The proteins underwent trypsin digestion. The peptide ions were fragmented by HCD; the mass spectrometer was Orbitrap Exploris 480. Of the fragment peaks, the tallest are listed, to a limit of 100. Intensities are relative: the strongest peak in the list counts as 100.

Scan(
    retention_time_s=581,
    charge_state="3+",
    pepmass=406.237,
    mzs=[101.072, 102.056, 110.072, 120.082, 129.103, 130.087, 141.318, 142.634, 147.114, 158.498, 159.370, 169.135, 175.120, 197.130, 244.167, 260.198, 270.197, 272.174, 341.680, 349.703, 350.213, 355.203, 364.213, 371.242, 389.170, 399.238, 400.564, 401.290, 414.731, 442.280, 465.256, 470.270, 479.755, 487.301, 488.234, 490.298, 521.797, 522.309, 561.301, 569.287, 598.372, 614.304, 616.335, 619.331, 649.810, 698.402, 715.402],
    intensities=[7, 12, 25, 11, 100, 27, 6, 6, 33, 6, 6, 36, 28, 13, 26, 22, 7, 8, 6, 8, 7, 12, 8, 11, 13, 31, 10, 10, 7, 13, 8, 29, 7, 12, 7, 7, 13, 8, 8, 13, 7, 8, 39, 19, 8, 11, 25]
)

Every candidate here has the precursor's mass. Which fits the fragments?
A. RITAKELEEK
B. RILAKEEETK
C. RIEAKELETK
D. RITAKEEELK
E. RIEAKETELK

Answer: E
Matched b and y ion counts: 5 for A, 2 for B, 7 for C, 7 for D and 9 for E.

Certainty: 0.99
Ions assigned:
* 147.114 = y1
* 260.198 = y2
* 490.298 = y4
* 619.331 = y5
* 270.197 = b2
* 399.238 = b3
* 470.270 = b4
* 598.372 = b5
* 364.213 = b6++
* 414.731 = b7++
* 129.103 = y1-H2O
* 130.087 = y1-NH3
* 465.256 = y8-H2O++
* 521.797 = y9-H2O++
* 355.203 = b6-H2O++
* 371.242 = a3
* 442.280 = a4
* 400.564 = precursor-NH3+++
* 488.234 = internal-KETE
* 102.056 = imm(E)